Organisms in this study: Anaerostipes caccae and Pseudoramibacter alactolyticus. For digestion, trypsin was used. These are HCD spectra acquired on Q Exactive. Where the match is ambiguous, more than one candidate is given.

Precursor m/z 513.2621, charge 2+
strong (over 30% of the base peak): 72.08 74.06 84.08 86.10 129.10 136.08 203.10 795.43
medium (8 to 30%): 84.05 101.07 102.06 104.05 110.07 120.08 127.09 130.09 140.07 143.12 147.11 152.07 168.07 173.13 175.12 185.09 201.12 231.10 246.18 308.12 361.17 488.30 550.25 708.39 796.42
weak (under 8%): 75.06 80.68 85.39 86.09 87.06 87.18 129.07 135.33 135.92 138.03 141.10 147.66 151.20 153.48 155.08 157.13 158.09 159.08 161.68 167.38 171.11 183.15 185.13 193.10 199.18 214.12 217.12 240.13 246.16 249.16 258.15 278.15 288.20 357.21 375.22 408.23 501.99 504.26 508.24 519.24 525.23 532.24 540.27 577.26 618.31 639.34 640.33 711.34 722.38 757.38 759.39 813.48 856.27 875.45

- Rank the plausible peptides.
  1. TESGYLEVK, secure

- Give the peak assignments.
  m/z 72.08: Imm-V
m/z 74.06: a1
m/z 84.05: Imm-E-18
m/z 84.08: Imm-K-17
m/z 86.10: Imm-L/I
m/z 102.06: Imm-E
m/z 129.10: y1-18
m/z 130.09: y1-17
m/z 136.08: Imm-Y
m/z 147.11: y1
m/z 203.10: a2
m/z 231.10: b2
m/z 246.18: y2
m/z 308.12: int. SGY
m/z 357.21: y3-18
m/z 375.22: y3
m/z 488.30: y4
m/z 504.26: prec-18(2+)
m/z 708.39: y6
m/z 795.43: y7

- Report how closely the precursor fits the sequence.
  A theoretical m/z of 513.2611 puts the error at +1.9 ppm.

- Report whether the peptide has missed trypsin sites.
  Count: 0.

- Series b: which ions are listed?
  b2.